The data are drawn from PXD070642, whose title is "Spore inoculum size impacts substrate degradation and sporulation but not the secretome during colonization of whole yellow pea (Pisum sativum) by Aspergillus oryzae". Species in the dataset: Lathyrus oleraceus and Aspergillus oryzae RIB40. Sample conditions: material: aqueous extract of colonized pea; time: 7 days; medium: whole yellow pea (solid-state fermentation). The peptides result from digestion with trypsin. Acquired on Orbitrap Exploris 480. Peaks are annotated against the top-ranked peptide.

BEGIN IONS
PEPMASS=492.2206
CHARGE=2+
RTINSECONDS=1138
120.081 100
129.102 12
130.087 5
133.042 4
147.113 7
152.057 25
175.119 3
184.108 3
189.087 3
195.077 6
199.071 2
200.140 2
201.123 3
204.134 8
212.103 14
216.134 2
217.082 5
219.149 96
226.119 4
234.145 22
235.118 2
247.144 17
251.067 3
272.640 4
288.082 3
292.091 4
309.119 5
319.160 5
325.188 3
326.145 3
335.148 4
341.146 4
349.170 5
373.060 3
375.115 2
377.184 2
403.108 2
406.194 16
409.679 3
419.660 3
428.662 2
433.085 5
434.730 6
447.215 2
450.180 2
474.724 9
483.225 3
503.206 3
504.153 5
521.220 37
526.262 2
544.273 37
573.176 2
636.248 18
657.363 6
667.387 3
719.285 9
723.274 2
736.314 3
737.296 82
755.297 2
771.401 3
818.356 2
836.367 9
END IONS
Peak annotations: y(1) (147.113); y(2) (234.145); y(3) (349.170); y(4) (406.194); y(5) (521.220); y(6) (636.248); y(7) (737.296); y(8) (836.367); b(2) (247.144); y(1)-H2O (129.102); y(1)-NH3 (130.087); y(2)-H2O (216.134); y(5)-H2O (503.206); y(7)-H2O (719.285); y(8)-H2O (818.356); y(8)-H2O(2+) (409.679); a(2) (219.149); int(TD-CO) (189.087); int(TD-H2O) (199.071); int(VT) (201.123); int(TD) (217.082); int(DN(deam)G) (288.082); int(N(deam)GDS) (375.115); int(DN(deam)GD) (403.108); imm. F (120.081)
Proposed peptides: {"FVTDN(deam)GDSK": "high"}
Mods: deamidation on N5
Elemental formula: C41H62N10O18
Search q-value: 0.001
Protein's organism: Aspergillus oryzae
Residues the ladder does not order: none